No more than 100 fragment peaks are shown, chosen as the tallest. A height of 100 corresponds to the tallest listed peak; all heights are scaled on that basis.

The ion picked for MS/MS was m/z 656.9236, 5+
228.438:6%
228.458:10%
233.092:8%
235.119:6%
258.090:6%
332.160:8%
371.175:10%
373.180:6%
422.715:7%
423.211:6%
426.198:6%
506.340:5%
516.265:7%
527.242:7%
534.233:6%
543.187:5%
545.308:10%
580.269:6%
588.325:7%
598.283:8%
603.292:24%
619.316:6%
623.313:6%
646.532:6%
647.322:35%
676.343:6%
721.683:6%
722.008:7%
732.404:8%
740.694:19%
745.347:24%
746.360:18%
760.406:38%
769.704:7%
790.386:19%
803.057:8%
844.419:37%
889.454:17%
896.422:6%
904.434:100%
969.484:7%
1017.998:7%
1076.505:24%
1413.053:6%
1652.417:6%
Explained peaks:
| m/z | ion |
|---|---|
| 516.265 | y4 |
| 623.313 | y10++ |
| 904.434 | y15++ |
| 603.292 | y15+++ |
| 1017.998 | y17++ |
| 721.683 | y19+++ |
| 740.694 | y20+++ |
| 769.704 | y21+++ |
| 371.175 | b3 |
| 647.322 | b5 |
| 760.406 | b6 |
| 235.119 | internal PH |
| 258.090 | internal PC[Carbamidomethyl] |
Peptide call: LPC[Carbamidomethyl]LYLVDSGGANLPHQAEVFPDRDHFGR
How sure: highly likely, 90%
Theoretical neutral mass: 3279.5884 Da | Precursor error: -2.1 ppm | Share of listed intensity explained: 46% | Observed mass: 3279.582 Da | Order not fixed by the main ion series: L1-C3, L4-Y5, V7-D8, G11-A12, N13-L14, P15-E19, V20-D25, H26-R29

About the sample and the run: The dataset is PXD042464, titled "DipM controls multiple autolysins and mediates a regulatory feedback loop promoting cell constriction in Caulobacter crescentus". organism=Caulobacter vibrioides. Experimental condition: strain: NA1000 derivative; material: cells; extract: anti-FLAG co-immunoprecipitation after formaldehyde crosslinking. Digestion protease: trypsin. The instrument was Q Exactive Plus, and the fragmentation method was HCD.